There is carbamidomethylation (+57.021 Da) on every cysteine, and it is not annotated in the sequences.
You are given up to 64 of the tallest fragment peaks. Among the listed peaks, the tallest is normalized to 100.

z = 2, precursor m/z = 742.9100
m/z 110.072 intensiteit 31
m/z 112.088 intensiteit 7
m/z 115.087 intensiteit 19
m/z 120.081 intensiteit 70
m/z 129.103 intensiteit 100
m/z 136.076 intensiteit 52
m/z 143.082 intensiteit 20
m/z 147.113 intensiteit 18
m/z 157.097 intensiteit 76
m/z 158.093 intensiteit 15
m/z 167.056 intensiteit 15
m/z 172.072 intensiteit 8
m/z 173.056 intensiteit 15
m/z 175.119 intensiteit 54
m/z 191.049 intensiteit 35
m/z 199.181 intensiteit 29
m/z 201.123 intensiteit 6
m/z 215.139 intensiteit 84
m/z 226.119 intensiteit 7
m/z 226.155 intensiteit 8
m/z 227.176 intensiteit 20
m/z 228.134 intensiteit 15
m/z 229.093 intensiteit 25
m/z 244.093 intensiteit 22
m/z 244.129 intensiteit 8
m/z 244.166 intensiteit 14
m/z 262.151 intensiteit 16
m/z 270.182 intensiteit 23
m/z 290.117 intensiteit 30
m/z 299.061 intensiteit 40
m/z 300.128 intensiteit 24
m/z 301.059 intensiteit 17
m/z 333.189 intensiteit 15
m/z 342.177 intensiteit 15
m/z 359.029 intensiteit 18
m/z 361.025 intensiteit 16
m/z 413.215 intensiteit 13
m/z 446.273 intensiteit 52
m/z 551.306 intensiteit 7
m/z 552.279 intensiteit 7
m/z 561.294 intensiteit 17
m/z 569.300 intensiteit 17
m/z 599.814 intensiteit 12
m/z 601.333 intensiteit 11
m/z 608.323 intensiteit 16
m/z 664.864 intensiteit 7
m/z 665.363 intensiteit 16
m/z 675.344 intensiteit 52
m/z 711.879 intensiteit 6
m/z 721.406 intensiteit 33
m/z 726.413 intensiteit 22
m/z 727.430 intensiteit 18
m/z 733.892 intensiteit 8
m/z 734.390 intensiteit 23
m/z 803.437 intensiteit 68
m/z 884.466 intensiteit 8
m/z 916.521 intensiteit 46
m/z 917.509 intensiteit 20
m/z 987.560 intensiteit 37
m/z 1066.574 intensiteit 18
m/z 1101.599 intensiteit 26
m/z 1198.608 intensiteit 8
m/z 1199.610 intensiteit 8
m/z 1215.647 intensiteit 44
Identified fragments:
* 112.088 = imm(R-NH3)
* 129.103 = a1
* 157.097 = b1
* 158.093 = y1-NH3
* 175.119 = y1
* 228.134 = int. IN
* 229.093 = int. NN
* 262.151 = y2
* 270.182 = b2
* 300.128 = int. NNA
* 333.189 = y3
* 342.177 = int. INN
* 413.215 = int. INNA
* 446.273 = y4
* 551.306 = y10²⁺
* 552.279 = b5-NH3
* 561.294 = y5
* 569.300 = b5
* 599.814 = y11-NH3²⁺
* 608.323 = y11²⁺
* 664.864 = y12²⁺
* 665.363 = b6-NH3
* 675.344 = y6
* 803.437 = y7
* 916.521 = y8
* 987.560 = y9
* 1101.599 = y10
* 1198.608 = y11-NH3
* 1199.610 = y11-NH3 M+1
* 1215.647 = y11
Peptide call: [+43.0058]-LINNAIKNDLASR (99%)
Modifications: carbamylation on the N-terminus
Mass error: -3.5 ppm
Share of listed intensity explained: 52%
Neutral mass: 1483.805 Da

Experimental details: Species of origin: Homo sapiens. Conditions of this sample: material: lung tissue; clinical group: lung squamous cell carcinoma tumor; method: label-free LC-MS/MS, Q Exactive, basic reversed-phase fractionation; fraction: bRPLC fraction 11. Protease: trypsin. Fragmentation was carried out by HCD.